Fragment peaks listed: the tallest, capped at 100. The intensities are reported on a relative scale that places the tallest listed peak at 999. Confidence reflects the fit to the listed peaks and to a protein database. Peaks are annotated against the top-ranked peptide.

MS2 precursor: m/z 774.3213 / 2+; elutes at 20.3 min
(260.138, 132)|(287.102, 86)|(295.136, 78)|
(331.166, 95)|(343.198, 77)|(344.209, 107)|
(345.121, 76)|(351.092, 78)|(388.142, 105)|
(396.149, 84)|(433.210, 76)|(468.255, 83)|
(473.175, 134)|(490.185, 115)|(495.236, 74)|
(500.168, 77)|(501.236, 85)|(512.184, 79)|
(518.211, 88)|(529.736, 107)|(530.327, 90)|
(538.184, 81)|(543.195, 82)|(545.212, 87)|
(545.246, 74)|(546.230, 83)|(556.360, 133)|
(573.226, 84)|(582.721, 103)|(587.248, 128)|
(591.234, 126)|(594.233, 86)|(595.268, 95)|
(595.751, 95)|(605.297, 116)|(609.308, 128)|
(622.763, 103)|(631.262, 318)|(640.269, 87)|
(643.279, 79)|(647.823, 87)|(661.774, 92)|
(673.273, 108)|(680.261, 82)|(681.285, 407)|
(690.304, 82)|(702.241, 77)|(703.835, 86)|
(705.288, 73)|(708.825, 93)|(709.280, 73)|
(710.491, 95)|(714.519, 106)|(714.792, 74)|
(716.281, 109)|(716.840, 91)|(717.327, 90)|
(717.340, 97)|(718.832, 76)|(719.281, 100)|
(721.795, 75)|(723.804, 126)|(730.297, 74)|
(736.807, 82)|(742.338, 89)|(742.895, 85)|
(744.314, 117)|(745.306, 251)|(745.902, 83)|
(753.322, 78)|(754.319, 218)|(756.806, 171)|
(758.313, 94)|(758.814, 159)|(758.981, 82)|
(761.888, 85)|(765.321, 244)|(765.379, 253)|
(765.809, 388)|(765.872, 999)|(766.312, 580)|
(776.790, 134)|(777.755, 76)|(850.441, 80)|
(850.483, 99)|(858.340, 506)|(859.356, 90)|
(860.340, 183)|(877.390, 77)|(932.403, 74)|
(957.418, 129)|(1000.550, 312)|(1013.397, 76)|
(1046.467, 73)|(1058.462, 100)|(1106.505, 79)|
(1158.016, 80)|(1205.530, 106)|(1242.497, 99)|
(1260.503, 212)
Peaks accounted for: 858.340 = y7, 957.418 = y8 +V, 1058.462 = y9 +T, 529.736 = y9^2, 587.248 = y10^2 +D, 1260.503 = y11 +S, 681.285 = y12^2 +T, 490.185 = b4, 591.234 = b5 +T, 690.304 = b6 +V, 1242.497 = y11-H2O, 573.226 = b5-H2O, 260.138 = a2, 765.321 = p-H2O^2, 765.809 = p-NH3^2, 766.312 = p-NH3^2 isotope
Matches:
- WTSDTVDNEHMGR, confident
Elemental formula: C63H94N20O24S
Theoretical neutral mass: 1546.6471 Da
Error: -12.3 ppm
Share of listed intensity explained: 26%
Measured neutral mass: 1546.628 Da
Specificity: one end was not made by the enzyme
Order not shown by the fragments: D7-R13

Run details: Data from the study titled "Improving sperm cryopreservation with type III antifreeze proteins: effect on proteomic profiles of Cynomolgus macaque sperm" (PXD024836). Sample conditions: organism: Macaca fascicularis; material: sperm. Proteins were proteolysed with trypsin. Instrument: timsTOF Pro.